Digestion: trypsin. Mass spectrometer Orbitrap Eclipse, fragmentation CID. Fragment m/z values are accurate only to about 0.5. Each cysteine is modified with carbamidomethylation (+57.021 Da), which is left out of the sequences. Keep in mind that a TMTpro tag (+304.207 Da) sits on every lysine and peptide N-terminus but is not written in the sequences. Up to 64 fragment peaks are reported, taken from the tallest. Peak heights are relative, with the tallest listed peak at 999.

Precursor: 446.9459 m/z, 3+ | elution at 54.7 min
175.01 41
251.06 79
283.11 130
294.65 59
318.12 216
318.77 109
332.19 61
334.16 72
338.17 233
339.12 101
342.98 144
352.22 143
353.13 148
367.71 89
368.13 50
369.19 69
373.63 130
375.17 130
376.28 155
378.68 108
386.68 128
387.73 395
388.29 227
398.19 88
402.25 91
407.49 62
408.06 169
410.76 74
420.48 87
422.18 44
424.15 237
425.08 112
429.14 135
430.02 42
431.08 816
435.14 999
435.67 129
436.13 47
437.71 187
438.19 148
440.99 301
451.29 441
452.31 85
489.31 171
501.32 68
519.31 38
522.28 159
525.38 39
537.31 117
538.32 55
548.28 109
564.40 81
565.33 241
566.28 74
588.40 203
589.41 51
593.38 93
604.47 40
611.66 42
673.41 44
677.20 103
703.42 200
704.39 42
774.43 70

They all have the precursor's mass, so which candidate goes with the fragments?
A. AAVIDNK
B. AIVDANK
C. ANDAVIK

Option B. Match counts for b and y ions: 5 for A, 9 for B and 7 for C.

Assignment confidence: 99%
Peak assignments:
y1	451.29
b5 2+	387.73
p-H2O 3+	440.99
y2	565.33
b3	588.40
b4	703.42
b2	489.31
b1 or y4 2+	376.28
b4 2+	352.22
y2-NH3	548.28
y3 2+	318.77
b5-H2O 2+	378.68
y1 M+1	452.31
y2 M+1	566.28
b5	774.43
b3 M+1	589.41
b4 M+1	704.39